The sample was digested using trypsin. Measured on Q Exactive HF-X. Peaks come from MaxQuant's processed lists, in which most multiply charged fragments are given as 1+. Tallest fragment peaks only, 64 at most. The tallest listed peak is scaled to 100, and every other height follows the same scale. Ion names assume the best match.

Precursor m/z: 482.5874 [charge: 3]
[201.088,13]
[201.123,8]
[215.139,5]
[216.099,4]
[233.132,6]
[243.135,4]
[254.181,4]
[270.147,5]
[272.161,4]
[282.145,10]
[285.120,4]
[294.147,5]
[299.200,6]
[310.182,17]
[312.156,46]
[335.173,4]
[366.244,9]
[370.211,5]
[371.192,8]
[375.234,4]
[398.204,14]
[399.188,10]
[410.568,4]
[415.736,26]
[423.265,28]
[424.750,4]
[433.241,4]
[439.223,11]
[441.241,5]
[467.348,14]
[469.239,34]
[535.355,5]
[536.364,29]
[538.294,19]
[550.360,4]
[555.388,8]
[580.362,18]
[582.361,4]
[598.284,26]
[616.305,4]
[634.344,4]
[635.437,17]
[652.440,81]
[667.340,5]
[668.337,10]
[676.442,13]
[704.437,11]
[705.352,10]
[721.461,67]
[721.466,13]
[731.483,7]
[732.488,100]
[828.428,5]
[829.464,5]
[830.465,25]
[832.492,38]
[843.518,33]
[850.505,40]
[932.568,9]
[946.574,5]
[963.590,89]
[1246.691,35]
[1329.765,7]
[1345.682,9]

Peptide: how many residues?
13 residues long.

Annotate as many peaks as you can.
y4: 467.348
y5: 634.344
y7: 830.465
y7++: 415.736
b2: 216.099
y5-H3PO4: 536.364
y6-H3PO4: 635.437
y7-H3PO4: 732.488
y9-H3PO4: 932.568
b3-H2O: 285.120
b4-H2O: 398.204
b4-NH3: 399.188
b5-H2O: 469.239
b6-H2O: 598.284
internal SLA: 272.161

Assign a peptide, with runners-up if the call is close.
QSSLAEPVS[Phospho]PSK[Label:2H(4)]K[Label:2H(4)] (0.98)

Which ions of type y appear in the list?
y4, y5 and y7.

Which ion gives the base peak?
The signal at m/z 732.488 is annotated y7-H3PO4: the last 7 residues (PVSPSKK), charge 1+ after loss of phosphoric acid.

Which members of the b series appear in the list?
b2.